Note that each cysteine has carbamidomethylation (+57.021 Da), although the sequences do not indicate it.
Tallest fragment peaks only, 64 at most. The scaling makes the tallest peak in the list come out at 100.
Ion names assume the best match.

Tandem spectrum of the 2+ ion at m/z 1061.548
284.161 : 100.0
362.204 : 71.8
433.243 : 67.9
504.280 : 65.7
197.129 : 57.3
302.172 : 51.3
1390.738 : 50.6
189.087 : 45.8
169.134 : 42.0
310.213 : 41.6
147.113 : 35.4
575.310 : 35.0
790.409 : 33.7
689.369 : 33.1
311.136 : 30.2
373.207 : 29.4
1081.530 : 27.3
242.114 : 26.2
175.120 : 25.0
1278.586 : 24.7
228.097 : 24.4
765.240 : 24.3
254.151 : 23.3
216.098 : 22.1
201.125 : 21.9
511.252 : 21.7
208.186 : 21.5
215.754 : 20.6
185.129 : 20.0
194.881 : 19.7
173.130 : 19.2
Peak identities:
y1 +K	147.11
y4 +GAS	362.20
y5 +A	433.24
y6 +A	504.28
y7 +A	575.31
y8 +N	689.37
y9 +T	790.41
y11 +YQ	1081.53
y14 +PVL	1390.74
b2 +TS	189.09
b3 +I	302.17
b4 +A	373.21
b3-H2O	284.16
internal PV-CO	169.13
internal SI-CO	173.13
internal IA	185.13
internal PV	197.13
internal SI	201.13
internal TN	216.10
internal PVL	310.21
Candidate sequences:
  TSIASSGQPVLYQTNAAAGASK, 0.99
Backbone bonds with an ion: 12 of 21
Measured neutral mass: 2121.081 Da

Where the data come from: The material is from Chlamydomonas reinhardtii. The proteins had been digested by trypsin. Mass spectrometer: Q Exactive HF. Fragmentation method: HCD.